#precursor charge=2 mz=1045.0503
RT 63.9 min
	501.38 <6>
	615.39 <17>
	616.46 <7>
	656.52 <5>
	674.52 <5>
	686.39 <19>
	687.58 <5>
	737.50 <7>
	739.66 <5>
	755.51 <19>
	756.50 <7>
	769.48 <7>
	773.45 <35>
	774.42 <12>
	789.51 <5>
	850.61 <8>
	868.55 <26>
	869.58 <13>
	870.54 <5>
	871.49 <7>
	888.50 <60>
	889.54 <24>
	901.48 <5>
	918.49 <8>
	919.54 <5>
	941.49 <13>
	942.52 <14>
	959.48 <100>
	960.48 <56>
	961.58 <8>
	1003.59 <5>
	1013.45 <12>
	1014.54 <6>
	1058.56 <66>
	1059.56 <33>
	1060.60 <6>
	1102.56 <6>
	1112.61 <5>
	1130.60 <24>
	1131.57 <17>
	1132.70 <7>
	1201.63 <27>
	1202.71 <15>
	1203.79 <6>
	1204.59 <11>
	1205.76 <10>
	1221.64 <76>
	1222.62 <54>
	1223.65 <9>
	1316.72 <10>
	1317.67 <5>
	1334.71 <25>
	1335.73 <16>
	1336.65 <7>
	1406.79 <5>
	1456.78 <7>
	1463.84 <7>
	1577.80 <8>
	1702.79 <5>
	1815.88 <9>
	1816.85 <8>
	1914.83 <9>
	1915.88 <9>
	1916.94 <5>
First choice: AVVLEDGALYVADSANNLVR (high, 99%)
Intensity explained: 87%; Bonds covered: 12 of 19; Protein: Flagellum-adhesion glycoprotein (TCDM_03244, V5BP43); Neutral mass: 2088.086 Da
Peak annotations:
  501.38 y4
  615.39 y5
  686.39 y6
  773.45 y7
  888.50 y8
  959.48 y9
  1058.56 y10
  1221.64 y11
  1334.71 y12
  1577.80 y15
  789.51 y15²⁺
  868.55 b9
  1130.60 b11
  1201.63 b12
  1316.72 b13
  1702.79 b17
  1815.88 b18
  871.49 y8-NH3
  941.49 y9-H2O
  942.52 y9-NH3
  1204.59 y11-NH3
  901.48 y17-H2O²⁺
  737.50 b8-H2O
  850.61 b9-H2O
  1013.45 b10-H2O
  1112.61 b11-H2O
  1456.78 b15-H2O
  1003.59 a10
  1102.56 a11
  755.51 b8 or y7-H2O
  616.46 y5 M+1
  687.58 y6 M+1
  774.42 y7 M+1
  869.58 b9 M+1
  889.54 y8 M+1
  960.48 y9 M+1
  1059.56 y10 M+1
  1131.57 b11 M+1
  1202.71 b12 M+1
  1205.76 y11-NH3 M+1
  1222.62 y11 M+1
  1335.73 y12 M+1
  1816.85 b18 M+1

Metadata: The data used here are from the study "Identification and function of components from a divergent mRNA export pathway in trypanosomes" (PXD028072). The material is from Trypanosoma cruzi Dm28c. Experimental condition: strain: Dm28c; genotype: wild type. Proteins were cut into peptides with trypsin. Instrument of acquisition: LTQ Orbitrap XL ETD. MS2 resolution: low (0.5 m/z tolerance).